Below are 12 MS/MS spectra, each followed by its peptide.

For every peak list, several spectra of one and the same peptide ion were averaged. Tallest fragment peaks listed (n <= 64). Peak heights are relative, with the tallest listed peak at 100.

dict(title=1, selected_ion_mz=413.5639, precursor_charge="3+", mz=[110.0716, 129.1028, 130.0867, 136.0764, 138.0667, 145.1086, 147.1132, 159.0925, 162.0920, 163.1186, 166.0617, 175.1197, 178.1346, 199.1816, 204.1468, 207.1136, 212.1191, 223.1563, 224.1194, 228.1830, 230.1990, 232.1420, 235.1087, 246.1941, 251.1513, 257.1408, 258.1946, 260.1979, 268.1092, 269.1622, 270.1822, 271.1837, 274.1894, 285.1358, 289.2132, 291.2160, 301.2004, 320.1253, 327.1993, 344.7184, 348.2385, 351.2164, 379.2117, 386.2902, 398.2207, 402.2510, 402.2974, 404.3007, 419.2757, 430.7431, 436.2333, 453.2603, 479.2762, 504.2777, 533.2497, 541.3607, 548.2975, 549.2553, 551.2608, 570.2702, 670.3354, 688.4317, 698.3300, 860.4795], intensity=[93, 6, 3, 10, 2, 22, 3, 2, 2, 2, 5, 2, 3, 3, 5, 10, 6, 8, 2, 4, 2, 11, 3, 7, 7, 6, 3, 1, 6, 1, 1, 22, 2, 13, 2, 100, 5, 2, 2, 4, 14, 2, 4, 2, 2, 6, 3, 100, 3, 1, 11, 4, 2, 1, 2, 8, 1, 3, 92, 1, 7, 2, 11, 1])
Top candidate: (+144.10)-SFGDFHLK(+144.10)
Estimated confidence: high
Labelled peaks: 291.2160 is y1; 404.3007 is y2; 541.3607 is y3; 271.1837 is y3²⁺; 688.4317 is y4; 344.7184 is y4²⁺; 860.4795 is y6; 430.7431 is y6²⁺; 504.2777 is y7²⁺; 232.1420 is b1; 379.2117 is b2; 436.2333 is b3; 551.2608 is b4; 698.3300 is b5; 274.1894 is y1-NH3; 386.2902 is y2-H2O; 533.2497 is b4-H2O; 204.1468 is a1; 351.2164 is a2; 670.3354 is a5; 223.1563 is int HL-CO; 251.1513 is int HL; 257.1408 is int FH-CO; 285.1358 is int FH; 320.1253 is int FGD; 398.2207 is int FHL; 110.0716 is immonium H; 145.1086 is intact tag

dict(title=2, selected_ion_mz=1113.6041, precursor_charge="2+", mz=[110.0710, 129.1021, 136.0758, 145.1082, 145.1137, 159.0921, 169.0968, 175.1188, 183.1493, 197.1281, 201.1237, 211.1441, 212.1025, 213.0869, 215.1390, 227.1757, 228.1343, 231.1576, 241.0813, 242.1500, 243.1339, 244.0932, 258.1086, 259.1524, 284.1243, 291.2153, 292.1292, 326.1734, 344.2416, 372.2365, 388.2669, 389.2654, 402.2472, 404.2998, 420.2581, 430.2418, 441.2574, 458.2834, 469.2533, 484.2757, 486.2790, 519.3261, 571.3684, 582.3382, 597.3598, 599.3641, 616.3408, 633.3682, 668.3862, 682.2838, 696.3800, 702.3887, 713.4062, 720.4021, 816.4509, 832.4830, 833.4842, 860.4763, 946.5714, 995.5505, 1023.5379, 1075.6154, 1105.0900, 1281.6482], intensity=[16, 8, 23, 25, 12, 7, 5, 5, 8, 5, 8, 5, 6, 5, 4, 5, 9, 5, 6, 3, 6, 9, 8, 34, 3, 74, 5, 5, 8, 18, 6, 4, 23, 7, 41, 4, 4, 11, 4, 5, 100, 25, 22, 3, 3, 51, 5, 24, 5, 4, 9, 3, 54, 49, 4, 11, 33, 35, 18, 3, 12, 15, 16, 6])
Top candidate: (+144.10)-NLNLNFYQELLSNVEK(+144.10)
Estimated confidence: high
Labelled peaks: 291.2153 is y1; 420.2581 is y2; 519.3261 is y3; 633.3682 is y4; 720.4021 is y5; 833.4842 is y6; 946.5714 is y7; 1075.6154 is y8; 259.1524 is b1; 372.2365 is b2; 486.2790 is b3; 599.3641 is b4; 713.4062 is b5; 860.4763 is b6; 1023.5379 is b7; 402.2472 is y2-H2O; 616.3408 is y4-NH3; 702.3887 is y5-H2O; 816.4509 is y6-NH3; 469.2533 is b3-NH3; 582.3382 is b4-NH3; 696.3800 is b5-NH3; 231.1576 is a1; 344.2416 is a2; 458.2834 is a3; 571.3684 is a4; 832.4830 is a6; 995.5505 is a7; 1105.0900 is p-NH3²⁺; 201.1237 is int LS; 215.1390 is int EL-CO; 227.1757 is int LL; 228.1343 is int LN; 243.1339 is int EL; 258.1086 is int QE; 292.1292 is int YQ; 484.2757 is int QELL; 136.0758 is immonium Y; 145.1082 is intact tag

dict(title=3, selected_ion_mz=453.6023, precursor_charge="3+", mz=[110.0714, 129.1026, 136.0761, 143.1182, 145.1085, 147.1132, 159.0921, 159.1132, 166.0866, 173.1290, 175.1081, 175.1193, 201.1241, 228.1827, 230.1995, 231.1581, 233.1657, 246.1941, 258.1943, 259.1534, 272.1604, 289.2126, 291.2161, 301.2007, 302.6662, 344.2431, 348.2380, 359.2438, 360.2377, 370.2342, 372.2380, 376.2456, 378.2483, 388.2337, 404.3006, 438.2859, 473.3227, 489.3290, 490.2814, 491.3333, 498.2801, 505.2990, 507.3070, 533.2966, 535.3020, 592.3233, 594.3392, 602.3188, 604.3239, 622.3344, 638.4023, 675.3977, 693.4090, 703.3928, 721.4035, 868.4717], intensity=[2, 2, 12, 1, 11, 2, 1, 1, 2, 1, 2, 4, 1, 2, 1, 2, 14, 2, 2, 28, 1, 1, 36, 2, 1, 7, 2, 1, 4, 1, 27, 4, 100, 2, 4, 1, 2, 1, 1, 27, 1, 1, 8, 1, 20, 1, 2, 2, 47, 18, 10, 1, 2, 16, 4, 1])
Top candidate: (+144.10)-NIYSVFISK(+144.10)
Estimated confidence: high
Labelled peaks: 291.2161 is y1; 378.2483 is y2; 491.3333 is y3; 638.4023 is y4; 259.1534 is b1; 372.2380 is b2; 535.3020 is b3; 622.3344 is b4; 721.4035 is b5; 868.4717 is b6; 360.2377 is y2-H2O; 473.3227 is y3-H2O; 604.3239 is b4-H2O; 703.3928 is b5-H2O; 231.1581 is a1; 344.2431 is a2; 507.3070 is a3; 594.3392 is a4; 693.4090 is a5; 173.1290 is int IS-CO; 201.1241 is int IS; 136.0761 is immonium Y; 145.1085 is intact tag

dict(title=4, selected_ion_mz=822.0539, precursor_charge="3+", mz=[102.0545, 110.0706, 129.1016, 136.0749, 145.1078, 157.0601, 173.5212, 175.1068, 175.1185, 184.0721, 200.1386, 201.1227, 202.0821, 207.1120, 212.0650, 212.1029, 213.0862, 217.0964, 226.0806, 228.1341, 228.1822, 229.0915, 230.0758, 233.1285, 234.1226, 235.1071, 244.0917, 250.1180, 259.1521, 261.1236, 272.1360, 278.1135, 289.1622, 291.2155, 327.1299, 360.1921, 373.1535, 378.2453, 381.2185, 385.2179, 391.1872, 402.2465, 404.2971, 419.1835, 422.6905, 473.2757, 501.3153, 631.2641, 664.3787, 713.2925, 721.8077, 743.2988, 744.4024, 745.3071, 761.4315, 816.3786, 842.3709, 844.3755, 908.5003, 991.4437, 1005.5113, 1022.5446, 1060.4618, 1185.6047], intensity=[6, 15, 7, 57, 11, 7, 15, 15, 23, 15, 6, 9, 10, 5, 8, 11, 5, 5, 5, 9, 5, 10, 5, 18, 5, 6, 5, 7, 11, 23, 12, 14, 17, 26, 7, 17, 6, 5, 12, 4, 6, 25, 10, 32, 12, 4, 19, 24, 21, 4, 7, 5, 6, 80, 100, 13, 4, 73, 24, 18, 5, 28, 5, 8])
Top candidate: (+144.10)-NC(+57.02)PDNVFSSNYNFPYVINR
Estimated confidence: high
Labelled peaks: 175.1185 is y1; 289.1622 is y2; 402.2465 is y3; 501.3153 is y4; 664.3787 is y5; 761.4315 is y6; 381.2185 is y6²⁺; 908.5003 is y7; 1022.5446 is y8; 1185.6047 is y9; 259.1521 is b1; 419.1835 is b2; 631.2641 is b4; 745.3071 is b5; 844.3755 is b6; 991.4437 is b7; 272.1360 is y2-NH3; 385.2179 is y3-NH3; 744.4024 is y6-NH3; 1005.5113 is y8-NH3; 1060.4618 is b8-H2O; 391.1872 is a2; 816.3786 is p-NH3³⁺; 184.0721 is int SN-H2O; 200.1386 is int IN-CO; 202.0821 is int SN; 207.1120 is int FS-CO; 213.0862 is int PD; 217.0964 is int FS-H2O; 228.1341 is int IN; 230.0758 is int DN; 233.1285 is int PY-CO; 235.1071 is int FS; 250.1180 is int NY-CO; 261.1236 is int PY; 278.1135 is int NY; 327.1299 is int PDN; 360.1921 is int PYV; 473.2757 is int PYVI; 136.0749 is immonium Y; 145.1078 is intact tag

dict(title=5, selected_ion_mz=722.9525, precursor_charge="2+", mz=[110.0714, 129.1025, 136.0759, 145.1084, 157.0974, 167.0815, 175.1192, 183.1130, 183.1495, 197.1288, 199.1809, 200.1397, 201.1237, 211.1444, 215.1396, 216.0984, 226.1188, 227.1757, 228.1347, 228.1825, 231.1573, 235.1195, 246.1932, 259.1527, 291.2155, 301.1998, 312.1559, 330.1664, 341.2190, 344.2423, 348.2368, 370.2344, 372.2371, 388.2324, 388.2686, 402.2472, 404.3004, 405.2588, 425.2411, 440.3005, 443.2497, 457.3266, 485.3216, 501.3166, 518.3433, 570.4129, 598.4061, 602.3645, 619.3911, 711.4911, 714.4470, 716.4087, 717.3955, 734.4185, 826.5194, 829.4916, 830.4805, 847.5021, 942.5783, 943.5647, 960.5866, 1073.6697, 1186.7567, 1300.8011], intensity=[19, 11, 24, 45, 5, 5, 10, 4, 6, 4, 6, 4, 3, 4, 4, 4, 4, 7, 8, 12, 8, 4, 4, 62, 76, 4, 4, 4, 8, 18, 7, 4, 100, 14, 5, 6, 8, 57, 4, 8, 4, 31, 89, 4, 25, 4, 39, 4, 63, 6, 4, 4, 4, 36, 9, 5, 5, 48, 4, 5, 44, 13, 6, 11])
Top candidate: (+144.10)-NLIILDTLNK(+144.10)
Estimated confidence: high
Labelled peaks: 291.2155 is y1; 405.2588 is y2; 518.3433 is y3; 619.3911 is y4; 734.4185 is y5; 847.5021 is y6; 960.5866 is y7; 1073.6697 is y8; 1186.7567 is y9; 259.1527 is b1; 372.2371 is b2; 485.3216 is b3; 598.4061 is b4; 711.4911 is b5; 826.5194 is b6; 388.2324 is y2-NH3; 501.3166 is y3-NH3; 602.3645 is y4-NH3; 716.4087 is y5-H2O; 717.3955 is y5-NH3; 829.4916 is y6-H2O; 830.4805 is y6-NH3; 942.5783 is y7-H2O; 943.5647 is y7-NH3; 231.1573 is a1; 344.2423 is a2; 457.3266 is a3; 570.4129 is a4; 714.4470 is p-NH3²⁺; 197.1288 is int TL-H2O; 199.1809 is int LI-CO; 200.1397 is int LN-CO; 215.1396 is int TL; 227.1757 is int LI; 228.1347 is int LN; 312.1559 is int LDT-H2O; 330.1664 is int LDT; 443.2497 is int ILDT; 145.1084 is intact tag

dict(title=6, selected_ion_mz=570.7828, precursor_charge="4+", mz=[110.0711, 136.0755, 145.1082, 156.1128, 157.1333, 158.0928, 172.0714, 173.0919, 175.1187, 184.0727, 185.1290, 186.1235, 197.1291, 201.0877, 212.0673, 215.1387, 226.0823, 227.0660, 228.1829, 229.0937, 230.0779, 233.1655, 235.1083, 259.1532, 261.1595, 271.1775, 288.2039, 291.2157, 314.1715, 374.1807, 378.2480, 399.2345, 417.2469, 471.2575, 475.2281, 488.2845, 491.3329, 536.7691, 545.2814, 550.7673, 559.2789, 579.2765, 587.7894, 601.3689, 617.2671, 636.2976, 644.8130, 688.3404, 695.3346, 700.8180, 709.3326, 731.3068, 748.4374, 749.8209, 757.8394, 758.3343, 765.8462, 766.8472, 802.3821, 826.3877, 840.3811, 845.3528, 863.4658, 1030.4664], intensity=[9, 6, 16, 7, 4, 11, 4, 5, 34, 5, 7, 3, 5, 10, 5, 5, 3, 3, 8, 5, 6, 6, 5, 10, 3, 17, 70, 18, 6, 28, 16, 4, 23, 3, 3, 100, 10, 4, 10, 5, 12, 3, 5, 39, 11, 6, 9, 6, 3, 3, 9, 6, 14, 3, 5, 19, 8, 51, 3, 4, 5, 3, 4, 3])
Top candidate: (+144.10)-NDENNNK(+144.10)GNEDFLAEIR
Estimated confidence: high
Labelled peaks: 175.1187 is y1; 288.2039 is y2; 417.2469 is y3; 488.2845 is y4; 601.3689 is y5; 748.4374 is y6; 863.4658 is y7; 259.1532 is b1; 374.1807 is b2; 617.2671 is b4; 731.3068 is b5; 845.3528 is b6; 559.2789 is b7²⁺; 587.7894 is b8²⁺; 644.8130 is b9²⁺; 709.3326 is b10²⁺; 766.8472 is b11²⁺; 840.3811 is b12²⁺; 158.0928 is y1-NH3; 271.1775 is y2-NH3; 399.2345 is y3-H2O; 471.2575 is y4-NH3; 550.7673 is b7-NH3²⁺; 579.2765 is b8-NH3²⁺; 700.8180 is b10-NH3²⁺; 757.8394 is b11-H2O²⁺; 758.3343 is b11-NH3²⁺; 475.2281 is a3; 157.1333 is int LA-CO; 172.0714 is int GN; 173.0919 is int AE-CO; 185.1290 is int LA; 201.0877 is int AE; 229.0937 is int NN; 233.1655 is int FL-CO; 261.1595 is int FL; 314.1715 is int LAE; 145.1082 is intact tag

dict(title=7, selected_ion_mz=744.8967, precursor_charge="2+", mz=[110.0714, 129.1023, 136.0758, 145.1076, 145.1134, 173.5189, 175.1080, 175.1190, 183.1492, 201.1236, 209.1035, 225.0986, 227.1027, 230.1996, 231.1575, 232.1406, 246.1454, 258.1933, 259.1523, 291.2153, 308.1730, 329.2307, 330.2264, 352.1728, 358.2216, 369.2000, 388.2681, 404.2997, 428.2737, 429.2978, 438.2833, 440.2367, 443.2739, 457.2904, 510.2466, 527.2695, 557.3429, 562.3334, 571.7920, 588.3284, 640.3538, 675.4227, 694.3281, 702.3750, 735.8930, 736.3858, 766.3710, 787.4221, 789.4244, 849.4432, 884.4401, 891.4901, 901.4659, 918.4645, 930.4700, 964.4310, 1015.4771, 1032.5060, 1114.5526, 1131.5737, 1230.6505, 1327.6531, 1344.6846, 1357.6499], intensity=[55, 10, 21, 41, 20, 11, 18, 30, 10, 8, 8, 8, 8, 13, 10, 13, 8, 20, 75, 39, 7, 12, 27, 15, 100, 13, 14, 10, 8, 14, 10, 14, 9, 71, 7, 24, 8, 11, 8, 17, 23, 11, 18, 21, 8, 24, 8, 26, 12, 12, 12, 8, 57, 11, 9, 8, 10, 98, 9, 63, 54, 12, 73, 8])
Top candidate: (+144.10)-NVVMNFLSAHGR
Estimated confidence: high
Labelled peaks: 175.1190 is y1; 232.1406 is y2; 369.2000 is y3; 440.2367 is y4; 527.2695 is y5; 640.3538 is y6; 787.4221 is y7; 901.4659 is y8; 1032.5060 is y9; 1131.5737 is y10; 1230.6505 is y11; 259.1523 is b1; 358.2216 is b2; 457.2904 is b3; 588.3284 is b4; 702.3750 is b5; 849.4432 is b6; 352.1728 is y3-NH3; 510.2466 is y5-NH3; 884.4401 is y8-NH3; 1015.4771 is y9-NH3; 1114.5526 is y10-NH3; 231.1575 is a1; 330.2264 is a2; 429.2978 is a3; 735.8930 is p-H2O²⁺; 736.3858 is p-NH3²⁺; 201.1236 is int LS; 209.1035 is int AH; 110.0714 is immonium H; 145.1076 is intact tag

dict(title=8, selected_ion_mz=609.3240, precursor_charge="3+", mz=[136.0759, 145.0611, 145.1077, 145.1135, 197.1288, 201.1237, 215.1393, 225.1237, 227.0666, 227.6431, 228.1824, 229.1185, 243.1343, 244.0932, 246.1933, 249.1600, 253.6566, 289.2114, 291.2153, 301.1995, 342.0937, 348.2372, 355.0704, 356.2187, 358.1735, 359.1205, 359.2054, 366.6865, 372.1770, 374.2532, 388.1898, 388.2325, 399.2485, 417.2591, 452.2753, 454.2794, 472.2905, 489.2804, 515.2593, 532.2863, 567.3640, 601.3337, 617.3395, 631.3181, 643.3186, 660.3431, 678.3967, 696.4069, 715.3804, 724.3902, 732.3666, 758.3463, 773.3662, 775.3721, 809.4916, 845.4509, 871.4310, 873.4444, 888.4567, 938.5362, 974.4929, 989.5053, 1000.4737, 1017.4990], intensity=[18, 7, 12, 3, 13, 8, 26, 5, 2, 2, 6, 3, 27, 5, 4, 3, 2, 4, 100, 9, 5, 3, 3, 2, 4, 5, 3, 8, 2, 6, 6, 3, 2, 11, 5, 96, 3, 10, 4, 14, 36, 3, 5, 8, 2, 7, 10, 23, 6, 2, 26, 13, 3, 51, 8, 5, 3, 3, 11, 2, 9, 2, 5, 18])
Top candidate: (+144.10)-NAQDW(+15.99)IEELLYK(+144.10)
Estimated confidence: fairly high
Also possible: (+144.10)-NAQDW(+15.99)IELELYK(+144.10) (very low)
Labelled peaks, taking the likeliest candidate: 291.2153 is y1; 454.2794 is y2; 227.6431 is y2²⁺; 567.3640 is y3; 809.4916 is y5; 938.5362 is y6; 215.1393 is int IE-CO; 225.1237 is int IE-H2O; 243.1343 is int IE; 244.0932 is int QD; 356.2187 is int ELL; 372.1770 is int IEE; 136.0759 is immonium Y; 145.1077 is intact tag

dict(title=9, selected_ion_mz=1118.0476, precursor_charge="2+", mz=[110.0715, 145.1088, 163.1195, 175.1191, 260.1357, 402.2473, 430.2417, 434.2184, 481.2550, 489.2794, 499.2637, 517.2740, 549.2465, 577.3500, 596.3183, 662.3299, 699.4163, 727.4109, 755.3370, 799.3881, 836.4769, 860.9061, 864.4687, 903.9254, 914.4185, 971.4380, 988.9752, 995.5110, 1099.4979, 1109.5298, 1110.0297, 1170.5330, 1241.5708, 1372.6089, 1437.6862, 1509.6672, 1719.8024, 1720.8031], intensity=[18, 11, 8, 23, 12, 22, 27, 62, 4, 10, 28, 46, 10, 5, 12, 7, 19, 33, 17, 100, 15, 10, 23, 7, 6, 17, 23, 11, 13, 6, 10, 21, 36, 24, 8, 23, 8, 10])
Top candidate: (+144.10)-NGLSPIHMAAQGDHLDC(+57.02)VR
Estimated confidence: high
Labelled peaks: 175.1191 is y1; 434.2184 is y3; 549.2465 is y4; 662.3299 is y5; 799.3881 is y6; 914.4185 is y7; 971.4380 is y8; 1099.4979 is y9; 1170.5330 is y10; 1241.5708 is y11; 1372.6089 is y12; 1509.6672 is y13; 755.3370 is y13²⁺; 1719.8024 is y15; 903.9254 is y16²⁺; 988.9752 is y18²⁺; 499.2637 is b4-NH3; 596.3183 is b5-NH3; 1109.5298 is p-NH3²⁺; 110.0715 is immonium H; 145.1088 is intact tag; 1110.0297 is p-NH3²⁺ isotope; 1720.8031 is y15 isotope

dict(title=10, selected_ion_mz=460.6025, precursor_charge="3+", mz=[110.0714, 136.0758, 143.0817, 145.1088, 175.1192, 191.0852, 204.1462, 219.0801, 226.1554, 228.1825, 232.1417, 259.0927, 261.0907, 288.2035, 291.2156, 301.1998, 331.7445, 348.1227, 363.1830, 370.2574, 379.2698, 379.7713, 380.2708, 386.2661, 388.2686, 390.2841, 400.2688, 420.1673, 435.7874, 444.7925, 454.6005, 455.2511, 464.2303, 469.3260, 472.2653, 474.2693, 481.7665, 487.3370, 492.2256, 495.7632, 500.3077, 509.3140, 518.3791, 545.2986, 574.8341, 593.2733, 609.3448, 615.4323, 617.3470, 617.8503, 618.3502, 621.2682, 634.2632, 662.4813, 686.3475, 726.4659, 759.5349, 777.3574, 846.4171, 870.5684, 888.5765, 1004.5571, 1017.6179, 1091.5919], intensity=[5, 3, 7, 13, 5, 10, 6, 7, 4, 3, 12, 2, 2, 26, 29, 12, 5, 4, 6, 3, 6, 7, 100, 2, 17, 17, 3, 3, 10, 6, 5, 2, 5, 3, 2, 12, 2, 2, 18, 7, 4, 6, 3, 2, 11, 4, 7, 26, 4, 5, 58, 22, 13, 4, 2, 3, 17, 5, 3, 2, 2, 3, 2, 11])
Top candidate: (+144.10)-SMEEPK(+144.10)VK(+144.10)
Estimated confidence: high
Labelled peaks: 291.2156 is y1; 390.2841 is y2; 662.4813 is y3; 331.7445 is y3²⁺; 759.5349 is y4; 380.2708 is y4²⁺; 888.5765 is y5; 444.7925 is y5²⁺; 1017.6179 is y6; 509.3140 is y6²⁺; 574.8341 is y7²⁺; 232.1417 is b1; 363.1830 is b2; 492.2256 is b3; 621.2682 is b4; 495.7632 is b6²⁺; 545.2986 is b7²⁺; 870.5684 is y5-H2O; 435.7874 is y5-H2O²⁺; 500.3077 is y6-H2O²⁺; 204.1462 is a1; 464.2303 is a3; 593.2733 is a4; 454.6005 is p-H2O³⁺; 259.0927 is int EE; 261.0907 is int ME; 370.2574 is int PK(+144.10); 469.3260 is int PK(+144.10)V; 145.1088 is intact tag

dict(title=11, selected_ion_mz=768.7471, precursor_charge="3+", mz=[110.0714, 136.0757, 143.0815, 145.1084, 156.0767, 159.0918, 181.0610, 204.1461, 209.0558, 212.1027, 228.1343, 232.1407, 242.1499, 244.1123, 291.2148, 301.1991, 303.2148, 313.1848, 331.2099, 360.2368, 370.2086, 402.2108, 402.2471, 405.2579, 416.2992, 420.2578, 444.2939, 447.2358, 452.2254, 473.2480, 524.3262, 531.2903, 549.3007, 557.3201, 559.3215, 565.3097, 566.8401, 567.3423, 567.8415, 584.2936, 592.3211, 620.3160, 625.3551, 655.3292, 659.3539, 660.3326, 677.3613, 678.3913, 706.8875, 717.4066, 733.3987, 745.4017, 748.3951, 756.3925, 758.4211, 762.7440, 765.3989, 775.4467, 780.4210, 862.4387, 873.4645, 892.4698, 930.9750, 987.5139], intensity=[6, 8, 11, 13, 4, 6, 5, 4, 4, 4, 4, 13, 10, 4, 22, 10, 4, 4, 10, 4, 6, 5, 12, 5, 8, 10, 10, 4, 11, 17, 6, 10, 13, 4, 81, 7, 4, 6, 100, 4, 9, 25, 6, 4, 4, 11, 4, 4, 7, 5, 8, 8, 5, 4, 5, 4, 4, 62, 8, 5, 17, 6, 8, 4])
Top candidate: (+144.10)-SVIDWFYDSK(+144.10)PLLYNR
Estimated confidence: high
Labelled peaks: 452.2254 is y3; 565.3097 is y4; 678.3913 is y5; 775.4467 is y6; 524.3262 is y7²⁺; 567.8415 is y8²⁺; 625.3551 is y9²⁺; 706.8875 is y10²⁺; 780.4210 is y11²⁺; 873.4645 is y12²⁺; 930.9750 is y13²⁺; 987.5139 is y14²⁺; 232.1407 is b1; 331.2099 is b2; 444.2939 is b3; 559.3215 is b4; 745.4017 is b5; 892.4698 is b6; 765.3989 is b10²⁺; 758.4211 is y6-NH3; 756.3925 is b10-H2O²⁺; 204.1461 is a1; 303.2148 is a2; 416.2992 is a3; 717.4066 is a5; 762.7440 is p-H2O³⁺; 360.2368 is int SK(+144.10); 136.0757 is immonium Y; 159.0918 is immonium W; 145.1084 is intact tag

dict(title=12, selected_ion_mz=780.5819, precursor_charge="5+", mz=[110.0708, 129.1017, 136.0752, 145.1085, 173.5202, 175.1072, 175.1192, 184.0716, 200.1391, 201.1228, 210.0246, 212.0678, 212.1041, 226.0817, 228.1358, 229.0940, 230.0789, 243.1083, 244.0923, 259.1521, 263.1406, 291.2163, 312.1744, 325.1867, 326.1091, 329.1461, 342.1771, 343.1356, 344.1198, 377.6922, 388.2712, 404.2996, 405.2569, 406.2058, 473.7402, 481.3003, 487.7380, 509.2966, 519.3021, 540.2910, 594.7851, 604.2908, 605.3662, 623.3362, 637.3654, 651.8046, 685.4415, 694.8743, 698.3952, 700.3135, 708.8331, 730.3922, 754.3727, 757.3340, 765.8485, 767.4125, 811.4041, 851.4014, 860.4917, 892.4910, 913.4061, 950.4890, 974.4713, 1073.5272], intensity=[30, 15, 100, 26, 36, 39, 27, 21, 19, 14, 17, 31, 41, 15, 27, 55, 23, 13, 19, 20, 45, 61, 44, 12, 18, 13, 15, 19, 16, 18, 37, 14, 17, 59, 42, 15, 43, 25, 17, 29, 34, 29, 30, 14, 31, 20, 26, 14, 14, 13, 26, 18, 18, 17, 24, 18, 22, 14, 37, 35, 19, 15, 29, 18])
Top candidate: (+144.10)-NIHNMGYVDNNNINQDDPNLADGLK(+144.10)GGLPGM(+15.99)QR
Estimated confidence: high
Labelled peaks: 175.1192 is y1; 604.2908 is y5; 637.3654 is y11²⁺; 694.8743 is y12²⁺; 730.3922 is y13²⁺; 892.4910 is y16²⁺; 259.1521 is b1; 509.2966 is b3; 623.3362 is b4; 312.1744 is b4²⁺; 754.3727 is b5; 377.6922 is b5²⁺; 811.4041 is b6; 406.2058 is b6²⁺; 974.4713 is b7; 487.7380 is b7²⁺; 1073.5272 is b8; 594.7851 is b9²⁺; 651.8046 is b10²⁺; 708.8331 is b11²⁺; 765.8485 is b12²⁺; 540.2910 is y5-CH4SO; 767.4125 is y8-CH4SO; 605.3662 is y11-CH4SO²⁺; 698.3952 is y13-CH4SO²⁺; 860.4917 is y16-CH4SO²⁺; 700.3135 is b11-NH3²⁺; 757.3340 is b12-NH3²⁺; 481.3003 is a3; 200.1391 is int NI-CO; 212.1041 is int PN; 228.1358 is int NI; 229.0940 is int NN; 230.0789 is int DN; 243.1083 is int NQ; 244.0923 is int QD; 263.1406 is int YV; 325.1867 is int PNL; 329.1461 is int VDN; 342.1771 is int NNI; 343.1356 is int NNN; 344.1198 is int DNN; 110.0708 is immonium H; 136.0752 is immonium Y; 145.1085 is intact tag

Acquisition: In terms of species, the sample is from Plasmodium falciparum. Peptides were fragmented with HCD.